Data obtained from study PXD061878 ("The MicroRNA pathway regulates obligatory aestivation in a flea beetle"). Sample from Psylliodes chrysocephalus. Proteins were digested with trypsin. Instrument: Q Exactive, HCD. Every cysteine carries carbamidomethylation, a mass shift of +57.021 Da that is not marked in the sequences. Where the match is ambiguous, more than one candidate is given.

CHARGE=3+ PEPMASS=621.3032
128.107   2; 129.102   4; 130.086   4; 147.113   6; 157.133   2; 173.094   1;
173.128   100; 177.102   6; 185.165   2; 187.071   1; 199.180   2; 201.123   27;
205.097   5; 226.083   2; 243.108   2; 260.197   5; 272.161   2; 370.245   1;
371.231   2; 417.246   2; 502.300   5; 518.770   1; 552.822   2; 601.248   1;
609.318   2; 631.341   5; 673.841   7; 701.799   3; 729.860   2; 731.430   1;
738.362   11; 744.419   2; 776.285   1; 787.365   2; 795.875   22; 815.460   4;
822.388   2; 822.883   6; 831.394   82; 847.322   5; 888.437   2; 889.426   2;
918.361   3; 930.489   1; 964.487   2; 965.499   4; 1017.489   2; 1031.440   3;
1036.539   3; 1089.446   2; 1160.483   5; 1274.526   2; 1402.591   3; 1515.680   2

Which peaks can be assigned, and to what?
m/z 147.113: y1 +K
m/z 260.197: y2 +L
m/z 502.300: y4 +NQ
m/z 631.341: y5 +E
m/z 744.419: y6 +L
m/z 815.460: y7 +A
m/z 930.489: y8 +D
m/z 609.318: y10(2+) +RM
m/z 673.841: y11(2+) +E
m/z 738.362: y12(2+) +E
m/z 795.875: y13(2+) +D
m/z 831.394: y14(2+) +A
m/z 201.123: b2 +SL
m/z 272.161: b3 +A
m/z 129.102: y1-H2O
m/z 130.086: y1-NH3
m/z 370.245: y3-H2O
m/z 371.231: y3-NH3
m/z 787.365: y13-NH3(2+)
m/z 822.388: y14-H2O(2+)
m/z 822.883: y14-NH3(2+)
m/z 173.128: a2
m/z 187.071: int AD
m/z 243.108: int NQ

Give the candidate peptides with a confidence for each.
SLADEERMDALENQLK (near certain)